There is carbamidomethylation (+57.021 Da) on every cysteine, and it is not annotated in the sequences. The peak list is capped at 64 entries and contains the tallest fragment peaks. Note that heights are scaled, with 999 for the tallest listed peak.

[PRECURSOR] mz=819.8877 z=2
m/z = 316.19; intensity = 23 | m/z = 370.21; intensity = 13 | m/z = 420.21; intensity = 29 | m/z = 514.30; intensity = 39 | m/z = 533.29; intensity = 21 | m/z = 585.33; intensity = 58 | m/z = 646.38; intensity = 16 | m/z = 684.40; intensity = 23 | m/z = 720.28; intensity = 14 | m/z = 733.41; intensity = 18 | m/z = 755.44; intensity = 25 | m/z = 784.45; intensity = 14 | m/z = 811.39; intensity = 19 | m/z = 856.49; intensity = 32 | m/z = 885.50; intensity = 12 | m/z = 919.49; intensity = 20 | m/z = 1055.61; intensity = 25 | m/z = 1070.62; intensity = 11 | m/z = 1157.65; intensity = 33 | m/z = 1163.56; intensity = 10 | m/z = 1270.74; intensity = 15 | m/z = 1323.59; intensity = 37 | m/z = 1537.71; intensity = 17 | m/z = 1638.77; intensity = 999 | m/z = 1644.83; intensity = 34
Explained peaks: y4 420.21, y5 533.29, y6 646.38, y7 733.41, y8 919.49, y10 1163.56, y11 1323.59, y12 1537.71, b2 316.19, b5 720.28, parent 1638.77
Interpretation: TK(hib)CDEWSIISEGK
Reliability: 0.40
Precursor neutral mass: 1637.761 Da

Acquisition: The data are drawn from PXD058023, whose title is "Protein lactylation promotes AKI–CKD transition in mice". Origin (species): Mus musculus. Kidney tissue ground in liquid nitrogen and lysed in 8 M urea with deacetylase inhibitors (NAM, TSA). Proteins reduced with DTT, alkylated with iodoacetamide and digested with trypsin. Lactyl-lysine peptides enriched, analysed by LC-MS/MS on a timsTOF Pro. Proteolysis: trypsin. Acquisition instrument: timsTOF Pro. The software merged each recognised isotope cluster into one peak at charge 1.